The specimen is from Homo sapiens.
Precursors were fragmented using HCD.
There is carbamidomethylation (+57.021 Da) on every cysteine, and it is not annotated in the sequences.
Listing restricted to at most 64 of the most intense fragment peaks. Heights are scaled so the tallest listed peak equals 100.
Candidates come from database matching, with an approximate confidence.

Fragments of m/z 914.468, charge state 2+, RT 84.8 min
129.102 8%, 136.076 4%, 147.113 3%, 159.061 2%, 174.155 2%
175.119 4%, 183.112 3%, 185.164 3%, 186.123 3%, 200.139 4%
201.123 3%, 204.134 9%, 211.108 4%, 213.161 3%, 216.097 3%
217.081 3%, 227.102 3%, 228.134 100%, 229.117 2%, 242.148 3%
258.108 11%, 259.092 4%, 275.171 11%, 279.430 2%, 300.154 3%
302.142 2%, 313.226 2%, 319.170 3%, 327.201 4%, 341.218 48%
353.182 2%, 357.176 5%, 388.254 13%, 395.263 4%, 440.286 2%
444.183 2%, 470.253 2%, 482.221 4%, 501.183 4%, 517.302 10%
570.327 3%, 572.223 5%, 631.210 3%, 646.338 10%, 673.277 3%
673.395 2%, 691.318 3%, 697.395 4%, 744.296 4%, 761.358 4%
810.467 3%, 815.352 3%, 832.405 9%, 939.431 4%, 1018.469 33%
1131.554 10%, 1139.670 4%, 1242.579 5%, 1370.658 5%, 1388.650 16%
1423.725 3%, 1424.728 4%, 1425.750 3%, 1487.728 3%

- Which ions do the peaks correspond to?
  129.10  y1-18
147.11  y1
185.16  LV-28 internal
186.12  y2-18
200.14  a2
201.12  VE-28 internal
204.13  y2
211.11  b2-17
213.16  LV internal
228.13  b2
229.12  VE internal
242.15  QL internal
258.11  EQ internal
259.09  EE internal
275.17  y3
300.15  LGE internal
313.23  a3
327.20  NLV internal
341.22  b3
357.18  VEQ internal
388.25  y4
440.29  b4
517.30  y5
646.34  y6
761.36  y7
810.47  b7
832.41  y8
1018.47  y10
1131.55  y11
1242.58  y12-17
1388.65  y13
1487.73  y14

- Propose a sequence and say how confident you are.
  LNLVEQLGEADEELAGK
Confidence in the match: 0.99
Not ruled out: nothing close

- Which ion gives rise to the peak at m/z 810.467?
  You are looking at b7 at m/z 810.467, which corresponds to the first 7 residues (LNLVEQL), charge 1+.

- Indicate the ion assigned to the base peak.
  The identity of the m/z 228.134 peak is b2: the first 2 residues (LN), charge 1+.